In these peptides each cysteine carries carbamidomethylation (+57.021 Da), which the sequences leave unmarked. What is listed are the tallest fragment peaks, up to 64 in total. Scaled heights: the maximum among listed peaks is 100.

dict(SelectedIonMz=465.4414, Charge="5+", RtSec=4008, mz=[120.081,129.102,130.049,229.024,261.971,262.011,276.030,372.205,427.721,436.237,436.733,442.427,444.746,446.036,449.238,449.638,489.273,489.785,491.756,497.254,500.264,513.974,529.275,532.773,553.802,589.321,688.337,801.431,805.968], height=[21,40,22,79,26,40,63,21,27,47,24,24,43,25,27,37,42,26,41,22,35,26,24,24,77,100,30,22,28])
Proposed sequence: KERESLQQM[Oxidation]AEVTREGFRL, 90%
Modified residues: oxidation on M9 | Chemical formula: C97H163N31O33S | Calculated monoisotopic mass: 2322.1750 Da | Backbone bonds with an ion: 6 of 18 | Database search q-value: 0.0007 | Protein: Glucosidase 2 subunit beta (PRKCSH, P14314) | Position in protein: 122-140 | Organism: Homo sapiens
Peak labels:
mz,ion
120.081,Imm-F
372.205,b6^2
427.721,b7-NH3^2
436.237,b7^2
489.273,y8^2
491.756,b8-NH3^2
500.264,b8^2
553.802,y9^2
589.321,y10^2

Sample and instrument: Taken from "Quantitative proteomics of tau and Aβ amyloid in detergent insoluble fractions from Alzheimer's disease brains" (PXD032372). The sample was prepared from Homo sapiens. Recorded for this sample: material: frontal cortex; clinical group: Alzheimer's disease. Proteolysis was carried out with Lys-N. Spectra were acquired by HCD fragmentation; the instrument was Orbitrap Eclipse.